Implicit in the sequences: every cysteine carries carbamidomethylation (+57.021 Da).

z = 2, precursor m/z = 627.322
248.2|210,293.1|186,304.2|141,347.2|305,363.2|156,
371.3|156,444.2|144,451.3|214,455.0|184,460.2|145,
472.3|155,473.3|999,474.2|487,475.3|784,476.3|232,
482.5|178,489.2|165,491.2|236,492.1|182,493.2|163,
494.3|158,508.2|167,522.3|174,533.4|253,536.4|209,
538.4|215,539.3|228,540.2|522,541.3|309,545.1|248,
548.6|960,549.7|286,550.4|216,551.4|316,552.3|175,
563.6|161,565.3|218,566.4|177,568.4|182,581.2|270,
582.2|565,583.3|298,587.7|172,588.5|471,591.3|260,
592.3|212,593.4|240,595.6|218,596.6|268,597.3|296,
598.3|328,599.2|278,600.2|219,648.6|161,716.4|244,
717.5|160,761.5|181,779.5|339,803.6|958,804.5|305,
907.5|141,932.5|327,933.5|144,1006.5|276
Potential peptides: {"GTYESQIQVTK": "99%"}
Elemental formula: C54H88N14O20
Intensity explained: 34%
Cleavages seen: 8 of 10
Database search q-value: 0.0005
Protein match: FACT complex subunit (TCDM_02949, V5DLC1)
Precursor neutral mass: 1252.629 Da
Order not fixed by the main ion series: G1-T2, T10-K11
Fragment assignments:
248.2|210 (y2),293.1|186 (?),304.2|141 (b3-H2O),347.2|305 (y3),363.2|156 (?),
371.3|156 (?),444.2|144 (?),451.3|214 (b4),455.0|184 (?),460.2|145 (?),
472.3|155 (?),473.3|999 (?),474.2|487 (?),475.3|784 (y4),476.3|232 (y4 13C),
482.5|178 (?),489.2|165 (?),491.2|236 (?),492.1|182 (?),493.2|163 (?),
494.3|158 (?),508.2|167 (?),522.3|174 (?),533.4|253 (?),536.4|209 (?),
538.4|215 (?),539.3|228 (?),540.2|522 (?),541.3|309 (?),545.1|248 (?),
548.6|960 (y9++),549.7|286 (?),550.4|216 (?),551.4|316 (?),552.3|175 (?),
563.6|161 (?),565.3|218 (?),566.4|177 (?),568.4|182 (?),581.2|270 (?),
582.2|565 (?),583.3|298 (?),587.7|172 (?),588.5|471 (y5),591.3|260 (?),
592.3|212 (?),593.4|240 (?),595.6|218 (?),596.6|268 (?),597.3|296 (?),
598.3|328 (?),599.2|278 (?),600.2|219 (?),648.6|161 (?),716.4|244 (y6),
717.5|160 (?),761.5|181 (?),779.5|339 (b7),803.6|958 (y7),804.5|305 (y7 13C),
907.5|141 (b8),932.5|327 (y8),933.5|144 (y8 13C),1006.5|276 (b9)

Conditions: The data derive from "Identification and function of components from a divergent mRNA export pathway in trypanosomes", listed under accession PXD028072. This one is from Trypanosoma cruzi Dm28c. Recorded for this sample: strain: Dm28c; genotype: wild type. The protease used was trypsin. MS used: LTQ Orbitrap XL ETD. Fragment tolerance: 0.5 m/z.